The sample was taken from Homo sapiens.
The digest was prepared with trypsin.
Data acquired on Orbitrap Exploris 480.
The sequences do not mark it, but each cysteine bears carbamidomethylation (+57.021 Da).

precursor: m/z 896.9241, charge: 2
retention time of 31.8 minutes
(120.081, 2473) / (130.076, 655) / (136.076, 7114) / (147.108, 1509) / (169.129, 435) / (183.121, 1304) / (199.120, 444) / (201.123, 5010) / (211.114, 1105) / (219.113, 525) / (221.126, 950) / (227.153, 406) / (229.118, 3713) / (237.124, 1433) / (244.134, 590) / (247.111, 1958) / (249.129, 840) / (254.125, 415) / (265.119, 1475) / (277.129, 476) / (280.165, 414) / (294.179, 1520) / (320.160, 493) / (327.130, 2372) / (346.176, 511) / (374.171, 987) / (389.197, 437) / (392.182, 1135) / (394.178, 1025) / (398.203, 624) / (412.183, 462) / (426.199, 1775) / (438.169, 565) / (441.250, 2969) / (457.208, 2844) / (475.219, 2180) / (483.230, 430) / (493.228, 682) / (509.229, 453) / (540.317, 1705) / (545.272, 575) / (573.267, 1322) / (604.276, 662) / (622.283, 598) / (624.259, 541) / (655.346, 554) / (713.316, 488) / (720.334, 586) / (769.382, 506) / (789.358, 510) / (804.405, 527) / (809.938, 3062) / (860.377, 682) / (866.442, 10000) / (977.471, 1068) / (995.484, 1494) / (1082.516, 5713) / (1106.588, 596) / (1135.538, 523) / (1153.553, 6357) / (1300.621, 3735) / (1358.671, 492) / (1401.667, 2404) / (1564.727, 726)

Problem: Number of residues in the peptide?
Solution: It contains 15 residues.

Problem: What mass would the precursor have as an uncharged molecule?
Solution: In daltons, 1791.834, from (m/z − 1.00728) × 2.

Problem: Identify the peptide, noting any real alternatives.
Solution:
1) EVYTFASEPNDVFFK (0.99)

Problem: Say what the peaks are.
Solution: 294.179: y_2 +FK; 441.250: y_3 +F; 540.317: y_4 +V; 655.346: y_5 +D; 769.382: y_6 +N; 866.442: y_7 +P; 995.484: y_8 +E; 1082.516: y_9 +S; 1153.553: y_10 +A; 1300.621: y_11 +F; 1401.667: y_12 +T; 1564.727: y_13 +Y; 229.118: b_2 +EV; 392.182: b_3 +Y; 493.228: b_4 +T; 977.471: y_8-H2O; 1135.538: y_10-H2O; 374.171: b_3-H2O; 475.219: b_4-H2O; 622.283: b_5-H2O; 201.123: a_2; 219.113: int(FA); 237.124: int(YT-CO); 265.119: int(YT); 320.160: int(TFA); 327.130: int(PND); 426.199: int(PNDV); 573.267: int(PNDVF); 720.334: int(PNDVFF); 120.081: imm. F; 136.076: imm. Y

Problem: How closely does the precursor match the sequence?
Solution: By calculation the m/z is 896.9251, which means an error of -1.1 ppm.

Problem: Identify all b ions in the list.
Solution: b2, b3 and b4.

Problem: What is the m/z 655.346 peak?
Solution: Peak m/z 655.346 -> y_5: the last 5 residues (DVFFK), charge 1+.